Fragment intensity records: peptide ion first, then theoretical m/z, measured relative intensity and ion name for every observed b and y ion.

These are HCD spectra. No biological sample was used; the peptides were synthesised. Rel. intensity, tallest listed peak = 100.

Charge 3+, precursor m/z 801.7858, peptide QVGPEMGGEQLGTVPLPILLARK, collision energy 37
[147.113,6] [y1+] [228.134,8] [b2+] [285.156,2] [b3+] [303.214,3] [y2+] [374.251,5] [y3+] [382.208,3] [b4+] [405.782,14] [y7++] [487.335,5] [y4+] [510.850,2] [y9++] [511.251,3] [b5+]
[600.419,17] [y5+] [642.292,5] [b6+] [699.313,3] [b7+] [713.503,5] [y6+] [756.334,5] [b8+] [810.556,46] [y7+] [885.377,4] [b9+] [923.640,3] [y8+] [1013.436,11] [b10+] [1020.693,100] [y9+]
[1119.761,6] [y10+] [1220.809,5] [y11+] [1277.830,13] [y12+] [1390.914,3] [y13+]

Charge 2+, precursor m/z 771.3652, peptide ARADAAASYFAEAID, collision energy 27
[134.045,2] [y1+] [228.146,2] [b2+] [247.129,48] [y2+] [318.166,10] [y3+] [357.680,2] [b8++] [414.210,6] [b4+] [439.212,18] [b9++] [447.209,5] [y4+] [485.247,6] [b5+] [512.746,79] [b10++]
[518.246,3] [y5+] [548.265,90] [b11++] [556.284,13] [b6+] [612.786,100] [b12++] [627.321,25] [b7+] [648.304,43] [b13++] [665.314,3] [y6+] [704.846,4] [b14++] [714.353,17] [b8+] [877.416,52] [b9+]
[1024.485,35] [b10+] [1095.522,22] [b11+] [1224.564,33] [b12+] [1295.601,63] [b13+]

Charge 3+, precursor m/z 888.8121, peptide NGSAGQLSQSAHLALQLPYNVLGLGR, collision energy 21
[172.072,5] [b2+] [232.140,9] [y2+] [259.104,7] [b3+] [402.246,6] [y4+] [494.782,19] [y9++] [551.324,6] [y10++] [661.826,12] [b14++] [671.896,6] [y12++] [718.368,13] [b15++] [782.397,56] [b16++]
[838.939,53] [b17++] [975.550,7] [y18++] [988.557,100] [y9+] [1019.066,13] [y19++] [1101.641,15] [y10+] [1168.148,18] [y22++] [1203.666,8] [y23++] [1229.700,6] [y11+] [1342.784,6] [y12+] [1676.871,6] [b17+]

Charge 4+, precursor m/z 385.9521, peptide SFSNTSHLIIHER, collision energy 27
[175.119,28] [y1+] [221.114,24] [y3++] [235.108,28] [b2+] [277.656,18] [y4++] [304.162,31] [y2+] [306.515,11] [y7+++] [334.198,8] [y5++] [369.209,3] [y9+++] [390.740,12] [y6++] [407.223,11] [y10+++]
[436.234,28] [y11+++] [441.220,88] [y3+] [459.269,70] [y7++] [485.256,4] [y12+++] [502.785,50] [y8++] [553.309,82] [y9++] [554.305,100] [y4+] [610.331,37] [y10++] [653.847,44] [y11++] [667.389,88] [y5+]
[780.473,61] [y6+] [917.532,13] [y7+] [1004.564,4] [y8+]

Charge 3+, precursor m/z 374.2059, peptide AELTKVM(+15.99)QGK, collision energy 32
[147.113,23] [y1+] [201.087,66] [b2+] [204.134,33] [y2+] [321.695,17] [b6++] [332.193,23] [y3+] [353.699,51] [y6++] [395.212,11] [b7++] [404.223,75] [y7++] [460.765,16] [y8++] [479.228,50] [y4+]
[578.297,100] [y5+] [642.382,46] [b6+] [706.392,48] [y6+] [789.417,5] [b7+] [807.439,35] [y7+]

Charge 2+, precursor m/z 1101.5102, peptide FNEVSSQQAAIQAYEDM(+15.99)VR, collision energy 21
[175.119,15] [y1+] [262.119,8] [b2+] [274.187,4] [y2+] [391.161,27] [b3+] [421.223,8] [y3+] [490.230,27] [b4+] [536.250,19] [y4+] [577.262,12] [b5+] [665.292,31] [y5+] [792.352,15] [b7+]
[828.356,38] [y6+] [856.899,8] [y15++] [899.393,50] [y7+] [906.433,8] [y16++] [920.411,23] [b8+] [970.955,8] [y17++] [991.448,27] [b9+] [1027.451,100] [y8+] [1062.485,27] [b10+] [1140.535,46] [y9+]
[1175.569,42] [b11+] [1211.573,46] [y10+] [1282.610,35] [y11+] [1303.628,15] [b12+] [1374.665,12] [b13+] [1410.668,27] [y12+] [1537.728,8] [b14+] [1538.727,19] [y13+] [1625.759,12] [y14+] [1712.791,23] [y15+]

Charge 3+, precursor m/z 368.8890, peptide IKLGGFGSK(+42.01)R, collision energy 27
[175.119,8] [y1+] [216.632,12] [y3++] [242.186,5] [b2+] [245.143,10] [y4++] [318.677,4] [y5++] [345.224,18] [y2+] [432.257,30] [y3+] [469.313,4] [b5+] [489.278,100] [y4+] [496.288,61] [y9++]
[616.382,2] [b6+] [636.346,5] [y5+] [693.368,7] [y6+] [750.389,32] [y7+] [863.473,13] [y8+]

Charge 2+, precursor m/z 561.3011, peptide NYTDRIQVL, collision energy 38
[132.102,20] [y1+] [231.170,13] [y2+] [278.114,10] [b2+] [359.229,1] [y3+] [379.161,2] [b3+] [628.414,15] [y5+] [650.289,16] [b5+] [743.441,24] [y6+] [763.373,9] [b6+] [844.489,100] [y7+]
[891.432,24] [b7+] [990.500,3] [b8+] [1007.552,7] [y8+]

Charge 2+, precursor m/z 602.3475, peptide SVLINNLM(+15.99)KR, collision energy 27
[175.119,7] [y1+] [187.108,45] [b2+] [300.192,62] [b3+] [303.214,4] [y2+] [396.213,9] [y6++] [413.276,8] [b4+] [450.249,6] [y3+] [452.755,30] [y7++] [509.297,100] [y8++] [527.319,2] [b5+]
[558.832,6] [y9++] [563.333,7] [y4+] [641.362,2] [b6+] [677.376,14] [y5+] [754.446,1] [b7+] [791.419,68] [y6+] [904.503,37] [y7+] [1017.587,23] [y8+] [1029.576,1] [b9+]

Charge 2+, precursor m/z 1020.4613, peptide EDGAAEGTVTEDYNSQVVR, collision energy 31
[175.119,14] [y1+] [245.077,3] [b2+] [274.187,8] [y2+] [302.098,10] [b3+] [373.135,12] [b4+] [373.256,8] [y3+] [444.173,13] [b5+] [501.314,4] [y4+] [573.215,6] [b6+] [588.346,11] [y5+]
[630.237,2] [b7+] [702.389,13] [y6+] [731.284,4] [b8+] [865.453,28] [y7+] [931.400,2] [b10+] [980.480,34] [y8+] [1109.522,34] [y9+] [1210.570,100] [y10+] [1309.638,43] [y11+] [1410.686,22] [y12+]
[1467.707,62] [y13+] [1596.750,30] [y14+] [1667.787,13] [y15+]

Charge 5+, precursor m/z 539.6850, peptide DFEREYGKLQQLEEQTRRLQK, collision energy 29
[147.113,12] [y1+] [263.103,17] [b2+] [465.286,4] [y7++] [529.807,29] [y8++] [557.316,4] [y13+++] [594.328,100] [y9++] [619.022,58] [y15+++] [633.809,12] [b10++] [650.870,54] [y10++] [673.376,21] [y16+++]
[677.289,12] [b5+] [697.839,4] [b11++] [714.900,29] [y11++] [716.390,8] [y17+++] [778.929,17] [y12++] [835.471,12] [y13++]

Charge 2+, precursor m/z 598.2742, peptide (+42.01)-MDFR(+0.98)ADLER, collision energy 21
[175.119,16] [y1+] [289.085,25] [b2+] [304.162,9] [y2+] [380.701,6] [y6++] [417.246,8] [y3+] [436.154,26] [b3+] [454.235,26] [y7++] [511.749,35] [y8++] [532.273,32] [y4+] [603.310,100] [y5+]
[664.276,7] [b5+] [760.395,37] [y6+] [1022.490,9] [y8+]

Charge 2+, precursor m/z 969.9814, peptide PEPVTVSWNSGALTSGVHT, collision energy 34
[227.103,100] [b2+] [257.124,67] [y2+] [324.155,29] [b3+] [356.193,10] [y3+] [413.214,17] [y4+] [423.224,17] [b4+] [500.246,27] [y5+] [601.294,25] [y6+] [714.378,18] [y7+] [785.415,9] [y8+]
[842.437,17] [y9+] [929.469,35] [y10+] [1043.512,32] [y11+] [1229.591,28] [y12+] [1316.623,59] [y13+] [1415.691,18] [y14+] [1516.739,27] [y15+]

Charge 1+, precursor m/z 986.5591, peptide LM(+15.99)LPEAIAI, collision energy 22
[261.127,3] [b2+] [374.211,7] [b3+] [600.306,6] [b5+] [613.356,42] [y6+] [671.343,38] [b6+] [726.440,15] [y7+] [784.427,100] [b7+] [855.464,54] [b8+]